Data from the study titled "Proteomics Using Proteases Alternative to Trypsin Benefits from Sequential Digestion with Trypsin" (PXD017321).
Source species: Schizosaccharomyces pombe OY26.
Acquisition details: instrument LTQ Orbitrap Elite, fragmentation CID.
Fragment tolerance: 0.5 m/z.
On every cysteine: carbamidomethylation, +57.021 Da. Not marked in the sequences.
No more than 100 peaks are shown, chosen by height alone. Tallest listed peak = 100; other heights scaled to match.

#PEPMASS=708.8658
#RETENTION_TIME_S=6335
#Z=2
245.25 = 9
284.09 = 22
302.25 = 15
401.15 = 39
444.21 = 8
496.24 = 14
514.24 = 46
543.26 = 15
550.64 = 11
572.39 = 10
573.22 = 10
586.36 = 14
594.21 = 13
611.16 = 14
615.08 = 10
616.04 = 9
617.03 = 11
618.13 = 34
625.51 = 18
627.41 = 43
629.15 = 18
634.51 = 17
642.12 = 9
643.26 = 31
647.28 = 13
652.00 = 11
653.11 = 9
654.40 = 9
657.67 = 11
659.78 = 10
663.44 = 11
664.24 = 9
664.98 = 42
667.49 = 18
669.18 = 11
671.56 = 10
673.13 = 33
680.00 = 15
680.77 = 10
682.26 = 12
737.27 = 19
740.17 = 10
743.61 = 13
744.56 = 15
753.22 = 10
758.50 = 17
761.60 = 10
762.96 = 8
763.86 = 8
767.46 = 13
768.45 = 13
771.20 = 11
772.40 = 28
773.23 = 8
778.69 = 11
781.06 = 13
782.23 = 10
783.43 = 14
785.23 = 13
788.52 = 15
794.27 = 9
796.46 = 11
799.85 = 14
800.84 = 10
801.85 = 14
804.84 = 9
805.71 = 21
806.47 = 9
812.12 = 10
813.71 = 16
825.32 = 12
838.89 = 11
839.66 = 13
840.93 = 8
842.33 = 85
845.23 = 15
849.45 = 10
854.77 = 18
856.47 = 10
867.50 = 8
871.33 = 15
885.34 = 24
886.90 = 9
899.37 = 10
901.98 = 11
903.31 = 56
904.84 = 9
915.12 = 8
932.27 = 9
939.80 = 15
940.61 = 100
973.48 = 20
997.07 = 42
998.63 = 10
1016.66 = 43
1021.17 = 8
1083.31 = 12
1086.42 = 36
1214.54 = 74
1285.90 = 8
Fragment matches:
m/z 444.21: y4+
m/z 572.39: y5+ +Q
m/z 673.13: y6+ +T
m/z 788.52: y7+ +D
m/z 903.31: y8+ +D
m/z 1016.66: y9+ +I
m/z 302.25: b3+ +DSV
m/z 401.15: b4+ +V
m/z 514.24: b5+ +I
m/z 629.15: b6+ +D
m/z 845.23: b8+ +DT
m/z 973.48: b9+ +Q
m/z 1086.42: b10+ +L
m/z 284.09: b3-H2O+
m/z 496.24: b5-H2O+
m/z 611.16: b6-H2O+
m/z 1214.54: y11+ or b11+
Peptide candidates:
1. DSVVIDDTQLQAI, confident, 99%
Calculated mass: 1415.7144 Da
Precursor mass error: +1.9 ppm
Matched intensity: 27%
Bonds covered: 8 of 12
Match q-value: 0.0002
Protein: Cell wall protein ecm33 (ecm33, O13960)
Position in protein: 140-152
Species: Schizosaccharomyces pombe
Neutral mass: 1415.717 Da